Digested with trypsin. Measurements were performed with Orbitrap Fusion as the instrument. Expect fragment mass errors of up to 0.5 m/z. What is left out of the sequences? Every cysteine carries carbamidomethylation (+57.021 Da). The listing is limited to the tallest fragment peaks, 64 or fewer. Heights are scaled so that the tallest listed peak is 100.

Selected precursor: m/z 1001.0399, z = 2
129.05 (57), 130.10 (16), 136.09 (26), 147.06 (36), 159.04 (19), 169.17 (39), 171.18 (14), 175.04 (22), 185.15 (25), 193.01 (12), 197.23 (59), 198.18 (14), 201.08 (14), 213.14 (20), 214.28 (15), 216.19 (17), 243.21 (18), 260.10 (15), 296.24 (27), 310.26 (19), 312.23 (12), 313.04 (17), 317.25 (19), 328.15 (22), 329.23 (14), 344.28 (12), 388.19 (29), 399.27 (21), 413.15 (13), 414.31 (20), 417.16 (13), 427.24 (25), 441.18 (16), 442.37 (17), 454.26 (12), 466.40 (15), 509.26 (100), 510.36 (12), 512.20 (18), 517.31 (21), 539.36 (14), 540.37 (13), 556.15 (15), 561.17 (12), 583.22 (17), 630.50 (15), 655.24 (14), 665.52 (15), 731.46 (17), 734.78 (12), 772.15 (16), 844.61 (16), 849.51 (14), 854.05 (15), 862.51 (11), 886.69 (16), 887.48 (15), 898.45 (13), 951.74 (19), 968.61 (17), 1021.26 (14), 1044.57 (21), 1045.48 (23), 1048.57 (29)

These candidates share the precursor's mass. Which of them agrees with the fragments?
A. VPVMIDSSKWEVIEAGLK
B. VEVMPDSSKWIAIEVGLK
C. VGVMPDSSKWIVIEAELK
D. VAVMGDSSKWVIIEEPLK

VPVMIDSSKWEVIEAGLK, option A. Matches among the b and y ions: 14 for A, 9 for B, 3 for C and 5 for D.

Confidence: 0.99
Annotation: b2 = 197.23; y1-H2O = 129.05; a2 = 169.17; y1 = 147.06; y4 = 388.19; b3 = 296.24; b4 = 427.24; y9 = 1044.57; y5 = 517.31; a4 = 399.27; y3 = 317.25; imm W = 159.04; y17++ = 951.74; y2-NH3 = 243.21; y13++ = 731.46; y6 or y11++ = 630.50; y2 = 260.10; b6 = 655.24; b5 = 540.37